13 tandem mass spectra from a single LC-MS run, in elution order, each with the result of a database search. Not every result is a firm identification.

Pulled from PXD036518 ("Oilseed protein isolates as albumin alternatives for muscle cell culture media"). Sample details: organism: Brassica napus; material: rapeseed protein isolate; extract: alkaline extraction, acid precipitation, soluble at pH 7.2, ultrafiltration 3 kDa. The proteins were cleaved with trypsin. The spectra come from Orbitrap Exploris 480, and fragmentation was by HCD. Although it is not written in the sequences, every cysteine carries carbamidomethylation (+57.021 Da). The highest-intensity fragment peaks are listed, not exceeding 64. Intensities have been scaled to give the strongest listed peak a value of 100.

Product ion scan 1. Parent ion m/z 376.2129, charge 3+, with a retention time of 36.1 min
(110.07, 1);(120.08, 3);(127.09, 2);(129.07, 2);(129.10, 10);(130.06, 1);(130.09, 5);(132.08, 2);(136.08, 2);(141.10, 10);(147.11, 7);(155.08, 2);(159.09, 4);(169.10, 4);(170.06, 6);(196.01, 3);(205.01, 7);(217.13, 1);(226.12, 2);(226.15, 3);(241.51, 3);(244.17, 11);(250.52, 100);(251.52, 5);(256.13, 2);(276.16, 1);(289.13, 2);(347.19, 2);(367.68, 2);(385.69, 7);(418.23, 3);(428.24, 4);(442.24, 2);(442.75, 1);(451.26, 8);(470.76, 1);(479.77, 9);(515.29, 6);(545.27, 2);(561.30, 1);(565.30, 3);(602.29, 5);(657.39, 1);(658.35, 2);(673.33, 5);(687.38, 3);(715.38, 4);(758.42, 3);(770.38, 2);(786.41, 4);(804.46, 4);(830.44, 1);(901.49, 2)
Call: IPASICQLPK, probability 0.60 or something else, probability 0.40
Explained peaks: 244.17 -> y2, 129.10 -> y1-H2O, 147.11 -> y1, 130.09 -> y1-NH3, 226.15 -> y2-H2O, 758.42 -> y6, 770.38 -> b7

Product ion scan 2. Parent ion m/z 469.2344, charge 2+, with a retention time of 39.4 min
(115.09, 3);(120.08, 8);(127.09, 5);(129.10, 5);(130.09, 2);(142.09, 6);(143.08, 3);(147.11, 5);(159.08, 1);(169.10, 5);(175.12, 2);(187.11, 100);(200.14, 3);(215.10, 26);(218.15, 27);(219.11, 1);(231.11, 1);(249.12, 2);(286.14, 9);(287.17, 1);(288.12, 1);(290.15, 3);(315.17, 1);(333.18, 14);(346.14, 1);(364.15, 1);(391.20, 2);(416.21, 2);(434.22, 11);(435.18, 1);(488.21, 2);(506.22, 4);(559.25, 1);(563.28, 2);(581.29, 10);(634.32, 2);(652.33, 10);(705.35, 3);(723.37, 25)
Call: DVAAFTN(deam)AK, probability 0.99
Matched intensity: 91%; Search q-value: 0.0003; Residues the ladder does not order: D1-V2
Explained peaks: 187.11 -> a2, 218.15 -> y2, 215.10 -> b2, 723.37 -> y7, 333.18 -> y3, 434.22 -> y4, 581.29 -> y5, 652.33 -> y6, 286.14 -> b3, 120.08 -> immonium F, 147.11 -> y1, 129.10 -> y1-H2O, 705.35 -> y7-H2O, 115.09 -> int AA-CO, 143.08 -> int AA, 200.14 -> y2-H2O, 290.15 -> int AAF, 416.21 -> y4-H2O, 130.09 -> y1-NH3, 563.28 -> y5-H2O, 391.20 -> int AAFT, 249.12 -> int FT, 634.32 -> y6-H2O, 364.15 -> int FTN(deam), 219.11 -> int AF, 315.17 -> y3-H2O, 346.14 -> int FTN(deam)-H2O, 231.11 -> int FT-H2O, 288.12 -> int TN(deam)A, 435.18 -> int AFTN(deam)

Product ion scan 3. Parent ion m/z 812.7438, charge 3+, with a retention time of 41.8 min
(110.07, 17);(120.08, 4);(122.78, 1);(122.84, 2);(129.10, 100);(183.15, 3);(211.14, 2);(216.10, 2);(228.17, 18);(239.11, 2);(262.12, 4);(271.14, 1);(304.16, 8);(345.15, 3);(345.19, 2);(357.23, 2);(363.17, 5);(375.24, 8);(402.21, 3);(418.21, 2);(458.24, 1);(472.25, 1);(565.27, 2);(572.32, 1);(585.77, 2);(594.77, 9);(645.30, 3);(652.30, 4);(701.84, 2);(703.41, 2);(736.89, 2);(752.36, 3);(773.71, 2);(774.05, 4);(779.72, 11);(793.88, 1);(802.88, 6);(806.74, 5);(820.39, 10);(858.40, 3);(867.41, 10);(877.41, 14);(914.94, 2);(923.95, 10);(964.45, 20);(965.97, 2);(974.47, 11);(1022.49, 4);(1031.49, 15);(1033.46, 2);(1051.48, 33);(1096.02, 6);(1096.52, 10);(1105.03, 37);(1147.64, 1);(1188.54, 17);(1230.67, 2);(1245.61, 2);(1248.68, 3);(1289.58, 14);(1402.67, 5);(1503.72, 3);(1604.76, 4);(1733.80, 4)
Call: VKFNTIETTLTHSSGPASYGGP(ox)R, probability 0.75 or something else, probability 0.25
Explained peaks: 1105.03 -> y21^2, 1051.48 -> y11, 964.45 -> y10, 228.17 -> b2, 110.07 -> immonium H, 1188.54 -> y12, 1031.49 -> y20^2, 1289.58 -> y13, 877.41 -> y9, 779.72 -> y22^3, 974.47 -> y19^2, 820.39 -> y8, 867.41 -> y17^2, 1096.52 -> y21-NH3^2, 923.95 -> y18^2, 594.77 -> y12^2, 375.24 -> b3, 1096.02 -> y21-H2O^2, 802.88 -> y16^2, 1402.67 -> y14, 806.74 -> parent-H2O^3, 363.17 -> int FNT, 1022.49 -> y20-H2O^2, 120.08 -> immonium F, 1604.76 -> y16, 1733.80 -> y17, 262.12 -> int FN, 652.30 -> y6, 645.30 -> y13^2, 1503.72 -> y15, 752.36 -> y15^2, 1248.68 -> b11, 858.40 -> y17-H2O^2, 402.21 -> y4, 345.15 -> int FNT-H2O, 585.77 -> y12-H2O^2, 1230.67 -> b11-H2O, 357.23 -> b3-H2O, 736.89 -> b13^2, 211.14 -> b2-NH3, 565.27 -> y5, 239.11 -> int TH, 701.84 -> y14^2, 703.41 -> b6, 345.19 -> y3, 216.10 -> int NT, 1033.46 -> y11-H2O, 914.94 -> y18-H2O^2, 1147.64 -> b10, 793.88 -> y16-H2O^2, 572.32 -> b5-H2O, 271.14 -> y2-NH3, 472.25 -> b4-NH3

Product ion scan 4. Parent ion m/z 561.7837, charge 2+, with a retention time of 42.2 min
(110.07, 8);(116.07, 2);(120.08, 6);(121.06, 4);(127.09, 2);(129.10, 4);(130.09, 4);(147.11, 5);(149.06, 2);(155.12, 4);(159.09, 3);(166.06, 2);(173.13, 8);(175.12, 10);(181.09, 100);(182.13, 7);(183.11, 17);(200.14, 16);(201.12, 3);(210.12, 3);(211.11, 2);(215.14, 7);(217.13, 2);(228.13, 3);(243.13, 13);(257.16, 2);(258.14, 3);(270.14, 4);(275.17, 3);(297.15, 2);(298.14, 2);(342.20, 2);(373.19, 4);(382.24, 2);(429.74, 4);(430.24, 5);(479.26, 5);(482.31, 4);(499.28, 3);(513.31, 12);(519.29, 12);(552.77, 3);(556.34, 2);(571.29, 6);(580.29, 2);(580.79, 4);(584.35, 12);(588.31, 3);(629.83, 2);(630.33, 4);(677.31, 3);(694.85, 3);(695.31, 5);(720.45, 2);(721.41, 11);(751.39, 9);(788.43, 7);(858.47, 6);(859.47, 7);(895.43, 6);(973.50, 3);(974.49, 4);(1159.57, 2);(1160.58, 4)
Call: QVSICP(ox)FQK, probability 0.70 or something else, probability 0.30
Explained peaks: 200.14 -> a2, 120.08 -> immonium F, 895.43 -> y7, 695.31 -> y5, 147.11 -> y1, 129.10 -> y1-H2O, 130.09 -> y1-NH3, 552.77 -> parent-H2O^2, 275.17 -> y2, 258.14 -> y2-NH3, 210.12 -> b2-H2O, 228.13 -> b2, 297.15 -> b3-H2O, 298.14 -> b3-NH3, 211.11 -> b2-NH3, 257.16 -> y2-H2O

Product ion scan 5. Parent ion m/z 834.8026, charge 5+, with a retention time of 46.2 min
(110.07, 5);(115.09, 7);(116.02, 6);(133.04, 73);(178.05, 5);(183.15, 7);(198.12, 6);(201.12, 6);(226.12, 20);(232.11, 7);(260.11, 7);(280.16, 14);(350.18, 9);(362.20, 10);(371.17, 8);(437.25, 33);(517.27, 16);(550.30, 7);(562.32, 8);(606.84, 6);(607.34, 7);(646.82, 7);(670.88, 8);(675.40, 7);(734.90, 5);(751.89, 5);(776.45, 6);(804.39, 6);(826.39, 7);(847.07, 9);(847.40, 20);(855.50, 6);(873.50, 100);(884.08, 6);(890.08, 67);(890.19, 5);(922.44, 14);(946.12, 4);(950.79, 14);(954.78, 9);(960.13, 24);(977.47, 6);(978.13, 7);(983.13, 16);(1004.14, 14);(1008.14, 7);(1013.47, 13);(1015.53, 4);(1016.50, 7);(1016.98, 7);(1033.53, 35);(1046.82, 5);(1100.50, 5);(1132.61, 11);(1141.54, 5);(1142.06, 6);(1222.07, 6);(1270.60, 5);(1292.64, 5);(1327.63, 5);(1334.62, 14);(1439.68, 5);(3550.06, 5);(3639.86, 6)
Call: PQGPQQRPPLLQQCCNELHQEEPLCVCPTLK(lac)GASK, probability 0.75 or something else, probability 0.25
Explained peaks: 873.50 -> y8, 133.04 -> immonium C(cam), 890.08 -> b22^3, 1033.53 -> y9, 437.25 -> y8^2, 960.13 -> b24^3, 847.40 -> b21^3 M+1, 226.12 -> b2, 517.27 -> y9^2, 922.44 -> b23^3, 1334.62 -> b22^2, 1132.61 -> y10, 362.20 -> y4, 847.07 -> b21^3, 562.32 -> y5, 371.17 -> int PLC, 670.88 -> b12^2, 646.82 -> y11^2, 232.11 -> int CV-CO, 550.30 -> b10^2, 260.11 -> int CV, 675.40 -> y6, 607.34 -> b11^2 M+1, 776.45 -> y7, 606.84 -> b11^2, 198.12 -> a2, 855.50 -> y8-H2O, 1439.68 -> b24^2, 734.90 -> b13^2, 751.89 -> y13^2, 110.07 -> immonium H, 1292.64 -> y11, 1141.54 -> b19^2, 1015.53 -> y9-H2O

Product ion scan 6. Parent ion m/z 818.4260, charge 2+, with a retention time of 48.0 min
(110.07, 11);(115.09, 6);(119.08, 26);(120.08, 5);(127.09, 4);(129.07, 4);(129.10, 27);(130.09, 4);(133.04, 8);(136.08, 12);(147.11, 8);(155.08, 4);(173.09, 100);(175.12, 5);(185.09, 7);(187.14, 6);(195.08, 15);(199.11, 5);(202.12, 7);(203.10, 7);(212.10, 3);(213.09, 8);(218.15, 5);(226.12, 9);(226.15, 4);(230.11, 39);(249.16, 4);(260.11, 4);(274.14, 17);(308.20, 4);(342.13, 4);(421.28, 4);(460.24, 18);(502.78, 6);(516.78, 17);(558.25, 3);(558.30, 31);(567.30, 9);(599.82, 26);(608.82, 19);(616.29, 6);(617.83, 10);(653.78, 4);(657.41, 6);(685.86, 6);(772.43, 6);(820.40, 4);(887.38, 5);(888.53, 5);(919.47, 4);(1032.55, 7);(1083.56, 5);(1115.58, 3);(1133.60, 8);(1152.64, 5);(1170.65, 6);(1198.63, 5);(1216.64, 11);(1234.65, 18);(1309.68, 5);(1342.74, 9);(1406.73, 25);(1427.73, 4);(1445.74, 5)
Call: TQPPLIVHDM(ox)LTTPG, probability 0.80 or something else, probability 0.20
Explained peaks: 173.09 -> y2, 230.11 -> b2, 1406.73 -> y13, 274.14 -> y3, 110.07 -> immonium H, 1342.74 -> y13-CH4SO, 213.09 -> b2-NH3, 202.12 -> a2, 657.41 -> int PPLIVH, 1445.74 -> b13-H2O, 1309.68 -> y12, 421.28 -> int PPLI, 308.20 -> int PPL, 155.08 -> y2-H2O, 212.10 -> b2-H2O

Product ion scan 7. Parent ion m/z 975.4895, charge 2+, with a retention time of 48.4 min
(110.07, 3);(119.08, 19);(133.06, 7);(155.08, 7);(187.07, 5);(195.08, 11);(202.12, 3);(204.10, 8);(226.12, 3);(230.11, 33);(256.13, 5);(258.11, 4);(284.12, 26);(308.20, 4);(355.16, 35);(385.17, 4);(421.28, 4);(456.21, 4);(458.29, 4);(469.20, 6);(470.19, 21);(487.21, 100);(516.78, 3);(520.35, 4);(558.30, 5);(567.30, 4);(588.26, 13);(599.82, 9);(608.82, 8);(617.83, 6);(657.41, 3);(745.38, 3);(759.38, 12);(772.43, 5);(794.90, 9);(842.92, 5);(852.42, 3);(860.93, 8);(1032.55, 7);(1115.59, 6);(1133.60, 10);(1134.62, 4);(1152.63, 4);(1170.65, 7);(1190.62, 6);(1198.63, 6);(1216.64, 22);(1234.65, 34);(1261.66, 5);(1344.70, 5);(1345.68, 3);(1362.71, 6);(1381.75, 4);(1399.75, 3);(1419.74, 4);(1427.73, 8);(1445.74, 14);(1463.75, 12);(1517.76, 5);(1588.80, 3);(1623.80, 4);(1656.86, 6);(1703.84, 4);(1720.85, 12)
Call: TQPPLIVHDM(ox)LTTPGEAN, probability 0.85 or something else, probability 0.15
Matched intensity: 62%; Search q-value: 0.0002; Residues the ladder does not order: T1-Q2, P4-L11, P14-E16
Explained peaks: 487.21 -> y5, 355.16 -> int PGEA, 230.11 -> b2, 284.12 -> int PGE, 470.19 -> y5-NH3, 1445.74 -> b13-H2O, 588.26 -> y6, 1720.85 -> y16, 1463.75 -> b13, 860.93 -> y16^2, 204.10 -> y2, 155.08 -> int PG, 133.06 -> y1, 469.20 -> y5-H2O, 1656.86 -> y16-CH4SO, 1362.71 -> b12, 256.13 -> int TPG, 187.07 -> y2-NH3, 1344.70 -> b12-H2O, 1261.66 -> b11, 258.11 -> int GEA, 1623.80 -> y15, 308.20 -> int PPL, 385.17 -> int TPGE, 520.35 -> int PPLIV, 421.28 -> int PPLI, 1703.84 -> y16-NH3, 657.41 -> int PPLIVH, 1399.75 -> b13-CH4SO, 226.12 -> int QP, 110.07 -> immonium H, 202.12 -> a2, 852.42 -> y16-NH3^2, 1345.68 -> b12-NH3

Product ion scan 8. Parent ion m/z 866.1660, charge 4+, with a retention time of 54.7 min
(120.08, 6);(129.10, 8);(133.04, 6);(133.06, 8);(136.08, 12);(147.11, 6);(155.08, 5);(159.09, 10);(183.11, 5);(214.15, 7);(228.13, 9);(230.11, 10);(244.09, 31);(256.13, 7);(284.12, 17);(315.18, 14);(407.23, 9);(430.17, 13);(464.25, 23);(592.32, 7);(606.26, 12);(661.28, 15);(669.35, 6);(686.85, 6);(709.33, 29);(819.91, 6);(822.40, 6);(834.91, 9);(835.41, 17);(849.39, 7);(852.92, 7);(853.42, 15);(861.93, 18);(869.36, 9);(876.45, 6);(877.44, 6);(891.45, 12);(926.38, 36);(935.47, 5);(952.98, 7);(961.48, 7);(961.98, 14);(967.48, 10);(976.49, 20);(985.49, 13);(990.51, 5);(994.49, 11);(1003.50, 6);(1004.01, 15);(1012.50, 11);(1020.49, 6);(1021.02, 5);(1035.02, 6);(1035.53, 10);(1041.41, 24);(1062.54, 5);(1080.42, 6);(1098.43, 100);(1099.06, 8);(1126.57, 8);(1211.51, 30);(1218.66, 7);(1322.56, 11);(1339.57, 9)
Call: DQWK(hex)PIFANKFGQISTVQIGDGCGGMGPYK, probability 0.65 or DQWKPIFANK(hex)FGQISTVQIGDGCGGMGPYK, probability 0.20 or something else, probability 0.15
Explained peaks (top candidate): 1098.43 -> y11, 926.38 -> y9, 244.09 -> b2, 1211.51 -> y12, 709.33 -> y7, 1041.41 -> y10, 464.25 -> y4, 861.93 -> b13^2, 853.42 -> b13-NH3^2, 661.28 -> y13-H2O^2, 961.98 -> b15^2, 430.17 -> b3, 606.26 -> y12^2, 136.08 -> immonium Y, 1012.50 -> b16^2, 1322.56 -> y13-NH3, 159.09 -> immonium W, 1339.57 -> y13, 407.23 -> y3, 869.36 -> y8, 228.13 -> int VQ, 129.10 -> y1-H2O, 952.98 -> b15-H2O^2, 852.92 -> b13-H2O^2, 1080.42 -> y11-H2O, 147.11 -> y1, 686.85 -> b10-H2O^2, 120.08 -> immonium F, 133.04 -> immonium C(cam), 1003.50 -> b16-H2O^2, 155.08 -> int GP

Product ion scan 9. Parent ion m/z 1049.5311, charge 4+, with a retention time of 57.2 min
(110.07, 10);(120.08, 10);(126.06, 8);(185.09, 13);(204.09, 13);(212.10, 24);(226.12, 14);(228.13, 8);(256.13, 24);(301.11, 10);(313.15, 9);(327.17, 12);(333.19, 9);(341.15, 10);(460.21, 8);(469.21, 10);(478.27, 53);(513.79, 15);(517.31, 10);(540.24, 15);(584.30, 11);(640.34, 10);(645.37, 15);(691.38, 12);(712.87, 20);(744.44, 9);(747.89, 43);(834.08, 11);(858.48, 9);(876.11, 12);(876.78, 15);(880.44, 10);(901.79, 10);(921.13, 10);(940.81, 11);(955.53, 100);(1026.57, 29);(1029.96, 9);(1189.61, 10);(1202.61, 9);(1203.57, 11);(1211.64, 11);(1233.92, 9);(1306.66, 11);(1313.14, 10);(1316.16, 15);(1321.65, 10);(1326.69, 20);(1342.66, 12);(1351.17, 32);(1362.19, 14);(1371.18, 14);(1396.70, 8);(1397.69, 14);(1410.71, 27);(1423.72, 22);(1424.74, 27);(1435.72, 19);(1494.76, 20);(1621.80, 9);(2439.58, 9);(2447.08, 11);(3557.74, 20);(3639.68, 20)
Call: TPNISIDKHLYVFDFNTHTWSIAPAN(deam)GQAPNVQALGTR, probability 0.90
Matched intensity: 48%; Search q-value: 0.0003; Residues the ladder does not order: T1-N3, I4-V12, F13-A23, P24-N26, G27-Q28, A34-L35, G36-R38
Explained peaks: 955.53 -> y9, 478.27 -> y9^2, 747.89 -> y15^2, 1351.17 -> b23^2, 1026.57 -> y10, 212.10 -> int PN, 1494.76 -> y15, 513.79 -> y10^2, 540.24 -> int PAN(deam)GQA, 645.37 -> y6, 1342.66 -> b23-NH3^2, 691.38 -> b12^2, 1211.64 -> y12, 1306.66 -> b22-H2O^2, 120.08 -> immonium F, 469.21 -> int PAN(deam)GQ, 341.15 -> int PAN(deam)G, 301.11 -> int N(deam)GQ, 517.31 -> y5, 110.07 -> immonium H, 858.48 -> y8, 744.44 -> y7, 333.19 -> y3, 313.15 -> b3, 228.13 -> int NI

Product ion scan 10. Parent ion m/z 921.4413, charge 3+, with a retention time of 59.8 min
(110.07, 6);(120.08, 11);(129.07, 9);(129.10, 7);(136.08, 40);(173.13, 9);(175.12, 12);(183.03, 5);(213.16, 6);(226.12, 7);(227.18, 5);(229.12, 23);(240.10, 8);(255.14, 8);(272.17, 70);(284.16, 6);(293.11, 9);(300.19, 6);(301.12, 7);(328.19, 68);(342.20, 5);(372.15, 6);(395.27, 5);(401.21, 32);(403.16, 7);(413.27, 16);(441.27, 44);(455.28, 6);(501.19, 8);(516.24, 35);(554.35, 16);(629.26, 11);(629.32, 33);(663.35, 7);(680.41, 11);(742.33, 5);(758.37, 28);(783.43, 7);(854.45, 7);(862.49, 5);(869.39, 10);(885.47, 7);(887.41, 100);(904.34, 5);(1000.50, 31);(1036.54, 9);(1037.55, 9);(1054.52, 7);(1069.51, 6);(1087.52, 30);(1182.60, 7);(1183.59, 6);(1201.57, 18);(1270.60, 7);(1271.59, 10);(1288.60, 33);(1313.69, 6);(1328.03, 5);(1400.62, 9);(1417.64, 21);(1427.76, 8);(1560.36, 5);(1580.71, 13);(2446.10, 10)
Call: IDVLINN(deam)AAEQYESNSIEEIDEPR, probability 0.60 or IDVLIN(deam)NAAEQYESNSIEEIDEPR, probability 0.35
Explained peaks (top candidate): 887.41 -> y7, 272.17 -> y2, 328.19 -> b3, 441.27 -> b4, 136.08 -> immonium Y, 516.24 -> y4, 629.32 -> y5, 1288.60 -> y11, 401.21 -> y3, 1000.50 -> y8, 1087.52 -> y9, 758.37 -> y6, 229.12 -> b2, 1417.64 -> y12, 1201.57 -> y10, 413.27 -> a4, 554.35 -> b5, 1580.71 -> y13, 175.12 -> y1, 869.39 -> y7-H2O, 293.11 -> int YE, 1400.62 -> y12-NH3, 255.14 -> y2-NH3, 1182.60 -> b11, 301.12 -> int NN(deam)A, 1270.60 -> y11-H2O, 783.43 -> b7, 854.45 -> b8, 213.16 -> int VL, 300.19 -> a3, 372.15 -> int NN(deam)AA, 1069.51 -> y9-H2O, 227.18 -> int LI

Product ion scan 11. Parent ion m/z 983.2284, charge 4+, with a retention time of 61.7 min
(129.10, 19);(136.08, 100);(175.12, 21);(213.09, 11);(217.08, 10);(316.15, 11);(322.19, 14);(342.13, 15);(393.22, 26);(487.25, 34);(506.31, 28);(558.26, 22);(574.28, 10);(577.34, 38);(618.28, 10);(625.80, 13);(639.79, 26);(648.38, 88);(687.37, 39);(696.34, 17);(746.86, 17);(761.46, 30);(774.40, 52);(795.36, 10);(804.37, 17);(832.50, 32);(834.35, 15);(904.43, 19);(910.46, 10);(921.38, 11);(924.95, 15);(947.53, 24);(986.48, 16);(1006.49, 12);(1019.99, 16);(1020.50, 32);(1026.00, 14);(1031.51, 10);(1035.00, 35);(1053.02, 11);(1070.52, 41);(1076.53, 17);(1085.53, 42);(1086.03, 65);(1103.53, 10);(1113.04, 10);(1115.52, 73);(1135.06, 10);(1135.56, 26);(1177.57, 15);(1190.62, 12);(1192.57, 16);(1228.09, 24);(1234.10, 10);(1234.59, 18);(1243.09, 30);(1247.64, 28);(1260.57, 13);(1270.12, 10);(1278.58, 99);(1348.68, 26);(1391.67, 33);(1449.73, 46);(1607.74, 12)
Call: KSDGVSLSPDEYITDVTGYYK(hex)TTGNEDAIAALAFR, probability 0.85 or something else, probability 0.15
Matched intensity: 67%; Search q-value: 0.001; Residues the ladder does not order: K1-V5, P9-D10, V16-T17, G18-K21, N25-E26
Explained peaks: 136.08 -> immonium Y, 1278.58 -> b12, 648.38 -> y6, 1115.52 -> b11, 774.40 -> b8, 1449.73 -> y14, 687.37 -> b7, 577.34 -> y5, 487.25 -> b5, 1391.67 -> b13, 832.50 -> y8, 761.46 -> y7, 1247.64 -> y12, 506.31 -> y4, 393.22 -> y3, 639.79 -> b12^2, 1348.68 -> y13, 947.53 -> y9, 558.26 -> b11^2, 175.12 -> y1, 904.43 -> b17^2, 746.86 -> b14^2, 696.34 -> b13^2, 804.37 -> b15^2, 986.48 -> b10, 342.13 -> int PDE, 322.19 -> y2, 1260.57 -> b12-H2O, 1190.62 -> y11, 1607.74 -> b15, 316.15 -> int TDV, 1053.02 -> y18-H2O^2, 213.09 -> int PD, 574.28 -> b6, 795.36 -> b15-H2O^2, 217.08 -> int TD, 1103.53 -> y19-H2O^2, 618.28 -> int PDEYI

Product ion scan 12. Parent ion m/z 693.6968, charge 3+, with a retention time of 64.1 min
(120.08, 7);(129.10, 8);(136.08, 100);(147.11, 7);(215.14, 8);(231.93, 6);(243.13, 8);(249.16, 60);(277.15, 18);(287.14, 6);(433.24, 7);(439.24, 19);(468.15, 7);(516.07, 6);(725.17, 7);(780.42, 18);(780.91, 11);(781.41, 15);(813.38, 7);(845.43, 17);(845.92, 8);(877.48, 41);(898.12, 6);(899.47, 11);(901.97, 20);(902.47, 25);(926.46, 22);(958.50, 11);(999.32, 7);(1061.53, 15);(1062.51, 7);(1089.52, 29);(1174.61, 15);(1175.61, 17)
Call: YIIESQGLYLPSFLNTAK, carrying a sodium ion in place of a proton (+21.982 Da) at an undetermined site, probability 0.90
Explained peaks: 136.08 -> immonium Y, 249.16 -> a2, 877.48 -> y8, 1089.52 -> b9, 902.47 -> y16^2 M+1, 926.46 -> b8, 901.97 -> y16^2, 439.24 -> y8^2, 780.42 -> y7, 277.15 -> b2, 845.43 -> y15^2, 1061.53 -> a9, 958.50 -> y17^2, 129.10 -> y1-H2O, 813.38 -> b7, 147.11 -> y1, 120.08 -> immonium F, 433.24 -> y4

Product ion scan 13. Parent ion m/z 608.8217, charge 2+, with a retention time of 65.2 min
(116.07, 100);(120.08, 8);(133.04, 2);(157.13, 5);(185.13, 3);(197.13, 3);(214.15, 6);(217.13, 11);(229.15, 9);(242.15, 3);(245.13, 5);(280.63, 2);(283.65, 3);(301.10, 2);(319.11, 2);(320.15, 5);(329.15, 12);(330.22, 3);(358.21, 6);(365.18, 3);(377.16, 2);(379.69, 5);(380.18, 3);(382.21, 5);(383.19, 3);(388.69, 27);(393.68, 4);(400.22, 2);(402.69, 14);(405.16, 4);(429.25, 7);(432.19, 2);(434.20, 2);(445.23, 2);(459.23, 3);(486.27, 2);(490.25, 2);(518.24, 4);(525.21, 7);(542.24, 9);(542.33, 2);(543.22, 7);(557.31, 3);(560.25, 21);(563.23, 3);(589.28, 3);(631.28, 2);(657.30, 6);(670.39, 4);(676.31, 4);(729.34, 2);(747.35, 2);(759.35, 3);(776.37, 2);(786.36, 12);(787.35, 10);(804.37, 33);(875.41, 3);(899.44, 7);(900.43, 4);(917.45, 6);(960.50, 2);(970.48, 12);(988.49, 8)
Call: QIGTCPFIAIP, probability 0.99
Matched intensity: 71%; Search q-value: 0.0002; Residues the ladder does not order: Q1-I2, G3-T4
Explained peaks: 116.07 -> y1, 804.37 -> b7, 560.25 -> b5, 786.36 -> b7-H2O, 970.48 -> b9-H2O, 217.13 -> int PF-CO, 787.35 -> b7-NH3, 229.15 -> y2, 542.24 -> b5-H2O, 120.08 -> immonium F, 988.49 -> b9, 899.44 -> b8-H2O, 429.25 -> int PFIA, 543.22 -> b5-NH3, 358.21 -> int PFI, 657.30 -> b6, 214.15 -> a2, 917.45 -> b8, 245.13 -> int PF, 382.21 -> b4-H2O, 157.13 -> int IA-CO, 405.16 -> int CPF, 900.43 -> b8-NH3, 518.24 -> int CPFI, 242.15 -> b2, 185.13 -> int IA, 383.19 -> b4-NH3, 400.22 -> b4, 319.11 -> int GTC, 776.37 -> a7, 542.33 -> int PFIAI, 133.04 -> immonium C(cam), 301.10 -> int GTC-H2O, 960.50 -> a9, 432.19 -> int IGTC